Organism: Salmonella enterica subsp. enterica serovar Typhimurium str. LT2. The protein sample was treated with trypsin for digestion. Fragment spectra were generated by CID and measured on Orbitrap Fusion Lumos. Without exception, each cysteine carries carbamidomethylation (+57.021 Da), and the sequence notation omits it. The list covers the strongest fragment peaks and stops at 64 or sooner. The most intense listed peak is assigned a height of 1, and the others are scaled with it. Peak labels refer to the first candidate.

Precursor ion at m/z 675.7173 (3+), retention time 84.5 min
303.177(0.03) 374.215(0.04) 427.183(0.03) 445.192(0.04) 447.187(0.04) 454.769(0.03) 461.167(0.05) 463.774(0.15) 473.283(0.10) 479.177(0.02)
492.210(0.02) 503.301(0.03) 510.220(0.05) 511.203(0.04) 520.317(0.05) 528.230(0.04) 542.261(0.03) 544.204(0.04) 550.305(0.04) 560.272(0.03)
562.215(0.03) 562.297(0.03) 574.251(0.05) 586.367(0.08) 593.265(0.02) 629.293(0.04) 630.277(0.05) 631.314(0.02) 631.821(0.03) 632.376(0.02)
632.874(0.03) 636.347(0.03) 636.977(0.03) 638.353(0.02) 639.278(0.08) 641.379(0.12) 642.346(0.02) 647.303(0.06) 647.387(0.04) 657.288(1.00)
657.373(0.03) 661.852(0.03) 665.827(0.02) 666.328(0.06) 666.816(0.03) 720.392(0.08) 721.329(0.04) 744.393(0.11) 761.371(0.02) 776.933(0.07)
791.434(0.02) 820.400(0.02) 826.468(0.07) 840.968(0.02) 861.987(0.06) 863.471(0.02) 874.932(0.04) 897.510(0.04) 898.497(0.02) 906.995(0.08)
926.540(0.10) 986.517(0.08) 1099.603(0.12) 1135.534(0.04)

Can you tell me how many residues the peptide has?
The peptide has 19 residues.

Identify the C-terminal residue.
R = arginine.

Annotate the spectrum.
  463.774 y9++
  1099.603 b10
  641.379 y12++
  744.393 b7
  926.540 y9
  473.283 y4
  586.367 y5
  906.995 y17++
  986.517 b9
  520.317 y10++
  374.215 y3
  632.874 y12-H2O++ M+1
  303.177 y2
  454.769 y9-H2O++
  632.376 y12-H2O++

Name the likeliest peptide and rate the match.
LVSPFAELELPSGVIVAQR, 0.99

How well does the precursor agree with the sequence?
The theoretical m/z is 675.7175, which gives an error of -0.3 ppm.

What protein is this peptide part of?
Phosphate propanoyltransferase (pduL, Q9XDN5, Salmonella typhimurium), residues 119 to 137; number of other genes with the same peptide: 6.

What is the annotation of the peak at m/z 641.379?
m/z 641.379 is identified as y12++, representing the last 12 residues (LELPSGVIVAQR), charge 2+.